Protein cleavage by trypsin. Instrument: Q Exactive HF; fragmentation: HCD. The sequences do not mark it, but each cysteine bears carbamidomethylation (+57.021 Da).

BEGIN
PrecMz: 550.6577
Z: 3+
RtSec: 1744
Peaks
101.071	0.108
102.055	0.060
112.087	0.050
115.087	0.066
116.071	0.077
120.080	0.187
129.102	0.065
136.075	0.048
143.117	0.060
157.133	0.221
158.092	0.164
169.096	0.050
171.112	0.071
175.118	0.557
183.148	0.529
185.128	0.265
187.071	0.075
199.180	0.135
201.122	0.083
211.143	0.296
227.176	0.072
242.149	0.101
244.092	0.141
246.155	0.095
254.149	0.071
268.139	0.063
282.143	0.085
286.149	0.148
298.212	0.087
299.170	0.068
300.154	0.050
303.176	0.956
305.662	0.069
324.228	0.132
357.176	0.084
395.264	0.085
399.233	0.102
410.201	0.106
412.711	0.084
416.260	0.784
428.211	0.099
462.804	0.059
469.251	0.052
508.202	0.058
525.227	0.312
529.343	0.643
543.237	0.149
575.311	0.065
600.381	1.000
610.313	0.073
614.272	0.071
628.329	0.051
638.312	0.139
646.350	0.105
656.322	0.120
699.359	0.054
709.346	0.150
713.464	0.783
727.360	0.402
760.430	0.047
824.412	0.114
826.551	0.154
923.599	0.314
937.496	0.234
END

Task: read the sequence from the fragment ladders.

In neutral form, the 3+ precursor at m/z 550.6577 has a mass of 1648.951 Da.

In the y series, reading runs from the C-terminus and begins at water plus a proton (19.018):
y1 175.118: +156.100 = R
y2 246.155: +71.037 = A
y3 303.176: +57.021 = G
y4 416.260: +113.084 = L/I
y5 529.343: +113.083 = L/I
y6 600.381: +71.038 = A
y7 713.464: +113.083 = L/I
y8 826.551: +113.087 = L/I
y9 923.599: +97.048 = P
Spacing between the final y ion and MH+: 726.36 = an open gap

b ladder as read from the N-terminus, with a proton (1.007) as the base:
b? 187.071: +186.064 = a mass that would fit W, or A + D, or E + G
b? 300.154: +113.083 = L/I
b? 428.211: +128.057 = Q
b? 543.237: +115.026 = D
b? 656.322: +113.085 = L/I
b? 727.360: +71.038 = A
b? 824.412: +97.052 = P
b? 937.496: +113.084 = L/I

So far the sequence reads <186.064>LQDLAPLLALLGAR, with masses in place of the unread parts. L = Leu or Ile.

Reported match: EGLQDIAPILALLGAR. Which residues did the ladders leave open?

- EG: calculated 186.064, observed 186.064
Its calculated mass is 1648.951 Da, and the precursor gives 1648.951.

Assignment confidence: 99%
Fragment ions:
* 600.381 = y6
* 303.176 = y3
* 416.260 = y4
* 713.464 = y7
* 529.343 = y5
* 175.118 = y1
* 183.148 = int(PI-CO)
* 727.360 = b7
* 923.599 = y9
* 525.227 = b5-H2O
* 211.143 = int(PI)
* 185.128 = int(IA)
* 937.496 = b9
* 157.133 = int(IA-CO)
* 158.092 = y1-NH3
* 826.551 = y8
* 709.346 = b7-H2O
* 543.237 = b5
* 286.149 = y3-NH3
* 244.092 = int(QD)
* 638.312 = b6-H2O
* 199.180 = int(IL-CO)
* 324.228 = int(PIL)
* 656.322 = b6
* 824.412 = b8
* 101.071 = imm(Q)
* 410.201 = b4-H2O
* 399.233 = y4-NH3
* 242.149 = int(LQ)
* 428.211 = b4
* 246.155 = y2
* 298.212 = int(ILA)
* 395.264 = int(IAPI)
* 282.143 = b3-H2O
* 357.176 = int(LQD)
* 187.071 = b2
* 227.176 = int(IL)
* 171.112 = int(GL)
* 299.170 = int(GLQ)
* 143.117 = int(GL-CO)
* 102.055 = a1
* 699.359 = a7
* 628.329 = a6
* 169.096 = int(AP)
* 300.154 = b3
* 112.087 = imm(R-NH3)